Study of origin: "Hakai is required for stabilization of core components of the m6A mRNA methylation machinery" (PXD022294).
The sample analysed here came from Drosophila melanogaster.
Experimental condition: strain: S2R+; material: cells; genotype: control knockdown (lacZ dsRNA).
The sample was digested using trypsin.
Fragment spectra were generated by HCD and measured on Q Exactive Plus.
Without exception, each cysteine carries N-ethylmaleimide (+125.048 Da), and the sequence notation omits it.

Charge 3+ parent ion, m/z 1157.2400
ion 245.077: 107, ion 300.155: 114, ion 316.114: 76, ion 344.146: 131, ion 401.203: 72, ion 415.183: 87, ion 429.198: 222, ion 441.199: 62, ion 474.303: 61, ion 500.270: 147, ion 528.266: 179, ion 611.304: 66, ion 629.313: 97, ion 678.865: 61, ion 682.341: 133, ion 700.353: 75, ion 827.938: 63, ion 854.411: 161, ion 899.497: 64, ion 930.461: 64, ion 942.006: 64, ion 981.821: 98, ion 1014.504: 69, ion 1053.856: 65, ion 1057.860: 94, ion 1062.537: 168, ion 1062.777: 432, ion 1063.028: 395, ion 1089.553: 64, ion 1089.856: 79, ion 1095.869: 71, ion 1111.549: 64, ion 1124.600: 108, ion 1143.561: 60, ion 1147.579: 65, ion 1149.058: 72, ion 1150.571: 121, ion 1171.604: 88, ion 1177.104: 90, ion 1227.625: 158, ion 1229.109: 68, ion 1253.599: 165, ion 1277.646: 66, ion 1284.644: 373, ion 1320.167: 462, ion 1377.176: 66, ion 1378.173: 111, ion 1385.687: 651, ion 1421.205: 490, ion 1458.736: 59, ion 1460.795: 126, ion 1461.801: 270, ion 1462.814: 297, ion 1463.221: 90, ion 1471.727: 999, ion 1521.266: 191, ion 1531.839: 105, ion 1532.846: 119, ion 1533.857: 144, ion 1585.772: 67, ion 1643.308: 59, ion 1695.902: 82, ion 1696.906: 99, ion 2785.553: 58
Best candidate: LADEVTAMANTLCELRQEGKGQSPQAESLVR (firm, 99%)
Monoisotopic mass: 3468.6977 Da
Explained intensity: 59%
Backbone bonds with an ion: 15 of 30
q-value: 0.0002
Protein: Vinculin (Vinc, O46037)
Neutral mass: 3468.698 Da
Order taken from the database: L1-A2, L12-E14, L15-E18, G19-K20, G21-S23, P24-E27, S28-R31
Assignments:
internal DE: 245.077
b3: 300.155
internal ADE: 316.114
internal DEV: 344.146
a4: 401.203
internal ADEV: 415.183
b4: 429.198
y4: 474.303
a5: 500.270
b5: 528.266
b6-H2O: 611.304
b6: 629.313
y13++: 678.865
b7-H2O: 682.341
b7: 700.353
y8: 899.497
y17++: 942.006
y29+++: 1095.869
y19-H2O++: 1111.549
y11: 1171.604
y20++: 1177.104
y21++: 1227.625
y22++: 1284.644
y23++: 1320.167
y24-NH3++: 1377.176
y24++: 1385.687
y25++: 1421.205
y26-NH3++: 1463.221
y26++: 1471.727
y27++: 1521.266
y28++: 1585.772
y29++: 1643.308